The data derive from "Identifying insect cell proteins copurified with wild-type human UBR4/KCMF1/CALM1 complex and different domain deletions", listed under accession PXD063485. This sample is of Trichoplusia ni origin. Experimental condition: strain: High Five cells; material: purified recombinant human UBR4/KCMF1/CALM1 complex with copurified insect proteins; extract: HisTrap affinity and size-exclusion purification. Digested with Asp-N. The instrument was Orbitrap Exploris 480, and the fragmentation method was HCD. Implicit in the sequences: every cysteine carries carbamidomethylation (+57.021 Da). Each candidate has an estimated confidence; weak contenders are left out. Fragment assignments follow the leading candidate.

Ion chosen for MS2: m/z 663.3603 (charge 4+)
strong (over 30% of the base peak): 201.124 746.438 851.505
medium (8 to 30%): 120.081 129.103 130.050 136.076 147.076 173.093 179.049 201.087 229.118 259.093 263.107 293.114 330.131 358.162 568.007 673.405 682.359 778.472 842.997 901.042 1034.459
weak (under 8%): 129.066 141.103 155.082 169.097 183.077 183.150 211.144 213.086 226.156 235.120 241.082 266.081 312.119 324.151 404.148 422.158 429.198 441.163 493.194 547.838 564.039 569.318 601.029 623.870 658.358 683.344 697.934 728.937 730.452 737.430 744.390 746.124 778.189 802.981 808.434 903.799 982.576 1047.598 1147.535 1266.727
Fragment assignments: 129.066 = y1-H2O, 130.050 = y1-NH3, 136.076 = imm Y, 147.076 = y1, 173.093 = int. EA-CO, 183.077 = int. EA-H2O, 183.150 = int. PL-CO, 201.087 = int. EA, 201.124 = a2, 211.144 = int. PL, 226.156 = int. PK, 229.118 = b2, 241.082 = int. EE-H2O, 259.093 = int. EE, 293.114 = int. EY, 312.119 = int. EAE-H2O, 330.131 = int. EAE, 358.162 = b3, 404.148 = int. EEY-H2O, 422.158 = int. EEY, 429.198 = b4, 493.194 = int. AEEY, 547.838 = y9++, 568.007 = y15+++, 601.029 = y16+++, 730.452 = y6, 737.430 = y13-H2O++, 746.438 = y13++, 802.981 = y14++, 842.997 = y15-NH3++, 851.505 = y15++, 901.042 = y16++, 982.576 = y17++, 1266.727 = y11
Potential peptides:
  DLEAEEYVPLPKGDVHKKKEVVQ	very high, 99%
Modified residues: none | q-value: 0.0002